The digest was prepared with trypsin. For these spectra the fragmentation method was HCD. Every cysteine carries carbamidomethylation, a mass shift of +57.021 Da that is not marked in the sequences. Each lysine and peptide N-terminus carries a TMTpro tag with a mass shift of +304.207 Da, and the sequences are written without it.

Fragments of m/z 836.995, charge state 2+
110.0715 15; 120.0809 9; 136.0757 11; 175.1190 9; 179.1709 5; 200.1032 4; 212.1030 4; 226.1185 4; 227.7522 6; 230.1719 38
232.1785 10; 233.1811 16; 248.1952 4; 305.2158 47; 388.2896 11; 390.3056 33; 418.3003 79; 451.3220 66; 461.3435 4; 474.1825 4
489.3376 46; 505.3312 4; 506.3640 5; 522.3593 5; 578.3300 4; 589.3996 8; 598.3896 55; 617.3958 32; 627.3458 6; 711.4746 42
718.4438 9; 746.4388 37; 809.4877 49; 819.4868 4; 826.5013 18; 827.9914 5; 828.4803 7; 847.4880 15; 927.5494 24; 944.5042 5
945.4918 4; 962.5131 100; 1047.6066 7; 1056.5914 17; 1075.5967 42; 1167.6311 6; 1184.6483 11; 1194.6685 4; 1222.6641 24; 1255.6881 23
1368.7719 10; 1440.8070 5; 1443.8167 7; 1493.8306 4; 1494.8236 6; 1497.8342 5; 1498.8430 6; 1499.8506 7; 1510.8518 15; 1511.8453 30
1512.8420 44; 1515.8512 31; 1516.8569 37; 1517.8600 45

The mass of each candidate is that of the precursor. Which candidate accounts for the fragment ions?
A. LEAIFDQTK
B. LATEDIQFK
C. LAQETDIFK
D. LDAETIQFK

C fits best.

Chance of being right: 99%
Identified fragments:
- 451.3220: y1 +K
- 598.3896: y2 +F
- 711.4746: y3 +I
- 826.5013: y4 +D
- 927.5494: y5 +T
- 1056.5914: y6 +E
- 1184.6483: y7 +Q
- 1255.6881: y8 +A
- 418.3003: b1 +L
- 489.3376: b2 +A
- 617.3958: b3 +Q
- 746.4388: b4 +E
- 847.4880: b5 +T
- 962.5131: b6 +D
- 1075.5967: b7 +I
- 1222.6641: b8 +F
- 1167.6311: y7-NH3
- 944.5042: b6-H2O
- 945.4918: b6-NH3
- 390.3056: a1
- 461.3435: a2
- 589.3996: a3
- 718.4438: a4
- 819.4868: a5
- 1047.6066: a7
- 1194.6685: a8
- 827.9914: parent-H2O 2+
- 828.4803: parent-NH3 2+
- 200.1032: AQ internal
- 474.1825: QETD internal
- 120.0809: F immonium
- 305.2158: intact tag